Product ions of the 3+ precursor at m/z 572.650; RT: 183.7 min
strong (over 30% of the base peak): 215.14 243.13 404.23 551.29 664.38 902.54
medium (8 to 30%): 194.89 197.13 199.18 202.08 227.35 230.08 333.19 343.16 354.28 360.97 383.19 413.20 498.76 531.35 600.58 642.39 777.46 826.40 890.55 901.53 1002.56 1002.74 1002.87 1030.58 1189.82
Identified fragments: 333.19 (y3) | 404.23 (y4) | 551.29 (y5) | 664.38 (y6) | 777.46 (y7) | 890.55 (y8) | 230.08 (b2) | 343.16 (b3) | 826.40 (b8) | 1002.56 (y9-17) | 202.08 (a2) | 197.13 (PV internal) | 215.14 (IT internal) | 243.13 (EL internal) | 383.19 (PVGE internal)
Ranked matches:
- NDITPVGELLLFAASR (99%)
Matched intensity: 65%
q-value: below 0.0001
Protein match: Thymidylate kinase (tmk, Q8KCU7)
Protein's organism: Chlorobaculum tepidum
Observed mass: 1714.928 Da
Order taken from the database: N1-D2, T4-E8, A14-R16

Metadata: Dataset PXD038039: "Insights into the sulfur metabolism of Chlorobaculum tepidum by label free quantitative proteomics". Biological source: Chlorobaculum tepidum TLS. Conditions of this sample: material: whole cell lysate; time: 40 hours post incubation. Protease used: trypsin. The experiment used HCD for fragmentation.